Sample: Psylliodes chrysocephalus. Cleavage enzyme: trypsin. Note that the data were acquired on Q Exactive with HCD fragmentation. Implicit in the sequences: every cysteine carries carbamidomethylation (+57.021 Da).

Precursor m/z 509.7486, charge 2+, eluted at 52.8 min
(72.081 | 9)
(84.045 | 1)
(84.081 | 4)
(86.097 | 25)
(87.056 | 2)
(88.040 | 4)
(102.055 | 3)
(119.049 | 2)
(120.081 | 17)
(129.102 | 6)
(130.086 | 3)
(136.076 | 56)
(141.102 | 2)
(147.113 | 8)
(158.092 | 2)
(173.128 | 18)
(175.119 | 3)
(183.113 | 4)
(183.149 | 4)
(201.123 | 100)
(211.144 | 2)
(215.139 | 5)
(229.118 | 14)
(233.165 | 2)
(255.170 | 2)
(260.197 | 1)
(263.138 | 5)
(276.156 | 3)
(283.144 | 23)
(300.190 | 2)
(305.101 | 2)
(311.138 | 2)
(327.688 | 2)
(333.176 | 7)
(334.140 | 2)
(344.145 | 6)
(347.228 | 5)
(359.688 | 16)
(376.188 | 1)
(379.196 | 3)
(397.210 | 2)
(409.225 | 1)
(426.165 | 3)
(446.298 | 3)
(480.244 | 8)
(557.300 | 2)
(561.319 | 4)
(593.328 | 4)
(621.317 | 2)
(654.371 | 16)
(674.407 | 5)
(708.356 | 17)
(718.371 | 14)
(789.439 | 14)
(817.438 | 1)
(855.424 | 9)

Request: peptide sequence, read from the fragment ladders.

A neutral mass of 1017.483 Da follows from the precursor at m/z 509.7486 with charge 2+.

y series, read from the C-terminus, starting from water plus a proton (19.018):
y1 147.113: +128.095 = K
y2 276.156: +129.043 = E
y3 333.176: +57.020 = G
y4 480.244: +147.068 = F
y5 593.328: +113.084 = L/I
y6 708.356: +115.028 = D
y7 855.424: +147.068 = F
Delta (MH+ - last y): 163.07 = Y

From a start of one proton (1.007), the b ions read from the N-terminal end:
b2 311.138: +310.131 = possibly F + Y (order not shown)
b3 426.165: +115.027 = D

It matches YFDIFGEK, which is 1017.481 Da by calculation. The mass differences alone cannot distinguish L from I.

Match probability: 99%
Explained peaks: 84.045: immonium E-H2O, 84.081: immonium K-NH3, 86.097: immonium L/I, 88.040: immonium D, 102.055: immonium E, 120.081: immonium F, 129.102: y1-H2O, 130.086: y1-NH3, 136.076: immonium Y, 147.113: y1, 276.156: y2, 283.144: a2, 311.138: b2, 333.176: y3, 334.140: int FGE, 376.188: int FDI, 426.165: b3, 480.244: y4, 593.328: y5, 708.356: y6, 855.424: y7
Probably co-isolated: DLDLDVSIK, 2+, precursor 509.28. Ions: 229.118: b2, 260.197: y2, 344.145: b3, 347.228: y3, 446.298: y4, 561.319: y5, 674.407: y6, 789.439: y7